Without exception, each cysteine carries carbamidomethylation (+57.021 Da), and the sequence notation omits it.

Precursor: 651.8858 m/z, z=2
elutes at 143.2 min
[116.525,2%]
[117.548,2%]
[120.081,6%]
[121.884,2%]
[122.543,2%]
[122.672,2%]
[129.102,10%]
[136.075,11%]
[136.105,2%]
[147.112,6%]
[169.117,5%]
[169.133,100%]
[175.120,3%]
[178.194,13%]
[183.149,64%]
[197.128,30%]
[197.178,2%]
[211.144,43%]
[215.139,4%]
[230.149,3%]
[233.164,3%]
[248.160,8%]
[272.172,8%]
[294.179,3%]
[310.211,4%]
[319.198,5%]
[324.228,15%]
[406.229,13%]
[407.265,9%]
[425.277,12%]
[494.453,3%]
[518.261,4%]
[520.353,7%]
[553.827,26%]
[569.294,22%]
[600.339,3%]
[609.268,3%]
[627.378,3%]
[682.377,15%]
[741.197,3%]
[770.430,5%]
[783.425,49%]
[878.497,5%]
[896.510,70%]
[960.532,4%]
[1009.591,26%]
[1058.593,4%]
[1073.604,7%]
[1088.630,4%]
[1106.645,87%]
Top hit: PVPLLTIYSATK
Confidence in the match: 99%
Could also be: none in contention
PTMs: none | Monoisotopic mass: 1301.7595 Da | Precursor error: -1.9 ppm | Share of listed intensity explained: 88% | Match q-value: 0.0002 | From protein: Very-long-chain 3-oxoacyl-CoA reductase (HSD17B12, Q53GQ0) | Position in protein: 195-206 | Protein's organism: Homo sapiens | Stretches of unproven order: P1-V2
Marked peaks:
129.102,y1-H2O
136.075,imm. Y
147.112,y1
169.133,a2
183.149,internal PL-CO
197.128,b2
211.144,internal PL
215.139,internal LT
230.149,y2-H2O
248.160,y2
294.179,b3
310.211,internal VPL
319.198,y3
324.228,internal PLL
406.229,y4
407.265,b4
425.277,internal PLLT
520.353,b5
553.827,y10^2
569.294,y5
682.377,y6
783.425,y7
878.497,y8-H2O
896.510,y8
1009.591,y9
1088.630,y10-H2O
1106.645,y10

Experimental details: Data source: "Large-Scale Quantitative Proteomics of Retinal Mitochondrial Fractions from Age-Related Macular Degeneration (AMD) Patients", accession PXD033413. This one is from Homo sapiens. The peptides result from digestion with trypsin. The experiment used Orbitrap Fusion Lumos as its mass spectrometer.